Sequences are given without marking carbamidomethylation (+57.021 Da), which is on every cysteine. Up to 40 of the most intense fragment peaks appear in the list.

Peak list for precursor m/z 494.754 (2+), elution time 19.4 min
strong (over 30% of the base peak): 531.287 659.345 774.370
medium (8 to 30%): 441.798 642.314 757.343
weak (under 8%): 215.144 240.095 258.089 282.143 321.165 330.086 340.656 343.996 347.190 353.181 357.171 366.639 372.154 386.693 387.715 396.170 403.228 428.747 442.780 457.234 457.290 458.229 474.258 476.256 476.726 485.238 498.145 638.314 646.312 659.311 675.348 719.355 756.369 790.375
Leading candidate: TIDQGALDR
Chance of being right: 99%
Could also be: none
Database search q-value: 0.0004
Protein match: DNA-binding transcriptional regulator NtrC (ntrC, A0A0H3C8A1)
Location: 333-341
Taxon: Caulobacter vibrioides
Observed mass: 987.493 Da
Fragment annotation: 403.228 -> y3; 457.234 -> y4-NH3; 531.287 -> y5; 642.314 -> y6-NH3; 659.345 -> y6; 757.343 -> y7-NH3; 774.370 -> y7

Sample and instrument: The sample is from Caulobacter vibrioides NA1000. Sample conditions: strain: NA1000; medium: PYE. Protein digestion was performed with trypsin. Measurements were performed with timsTOF Pro as the instrument.